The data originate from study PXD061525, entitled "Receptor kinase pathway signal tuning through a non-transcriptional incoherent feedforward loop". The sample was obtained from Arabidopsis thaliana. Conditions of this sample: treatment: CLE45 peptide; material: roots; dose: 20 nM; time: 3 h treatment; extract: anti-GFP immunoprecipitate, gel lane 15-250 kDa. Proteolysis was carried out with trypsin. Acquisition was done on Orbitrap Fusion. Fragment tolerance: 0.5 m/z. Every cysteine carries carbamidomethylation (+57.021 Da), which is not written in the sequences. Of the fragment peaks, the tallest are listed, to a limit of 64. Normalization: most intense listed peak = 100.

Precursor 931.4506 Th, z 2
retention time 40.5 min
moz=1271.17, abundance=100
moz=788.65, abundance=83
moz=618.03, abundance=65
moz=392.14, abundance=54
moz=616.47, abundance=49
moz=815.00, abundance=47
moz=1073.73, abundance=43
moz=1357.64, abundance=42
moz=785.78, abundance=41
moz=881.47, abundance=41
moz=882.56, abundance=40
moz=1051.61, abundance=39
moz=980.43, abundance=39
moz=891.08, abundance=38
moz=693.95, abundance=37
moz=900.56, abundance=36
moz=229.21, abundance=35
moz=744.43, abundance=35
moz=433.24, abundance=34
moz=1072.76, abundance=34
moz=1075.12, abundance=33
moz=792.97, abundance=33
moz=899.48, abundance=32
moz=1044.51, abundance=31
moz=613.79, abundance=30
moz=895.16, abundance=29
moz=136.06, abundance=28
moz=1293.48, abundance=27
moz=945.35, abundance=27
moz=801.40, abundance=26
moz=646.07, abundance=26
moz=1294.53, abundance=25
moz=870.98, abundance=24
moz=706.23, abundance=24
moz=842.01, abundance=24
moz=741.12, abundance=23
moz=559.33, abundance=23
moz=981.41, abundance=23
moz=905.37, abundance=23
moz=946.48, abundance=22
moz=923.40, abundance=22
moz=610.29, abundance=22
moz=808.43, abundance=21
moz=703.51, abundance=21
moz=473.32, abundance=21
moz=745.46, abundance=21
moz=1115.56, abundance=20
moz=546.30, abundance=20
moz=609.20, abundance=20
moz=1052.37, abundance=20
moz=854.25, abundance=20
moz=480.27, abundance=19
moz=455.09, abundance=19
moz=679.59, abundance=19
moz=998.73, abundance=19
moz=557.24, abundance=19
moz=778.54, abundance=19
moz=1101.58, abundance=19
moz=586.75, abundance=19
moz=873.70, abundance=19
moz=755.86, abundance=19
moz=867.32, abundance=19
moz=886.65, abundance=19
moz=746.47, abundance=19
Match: DLYINQAVHM[Oxidation]DISGNR (confidence 0.99)
PTMs: oxidation on M10
Chemical formula: C78H124N24O27S
Theoretical neutral mass: 1860.8788 Da
Bonds covered: 9 of 15
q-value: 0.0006
Measured neutral mass: 1860.887 Da
Interpreted peaks:
b3 392.14
y12 1357.64
b2 229.21
y4 433.24
b8-H2O 899.48
y9 1044.51
Y immonium 136.06
y8 945.35
b7-NH3 801.40
y7 808.43
y8^2 473.32
y10 1115.56
y5 546.30
y12^2 679.59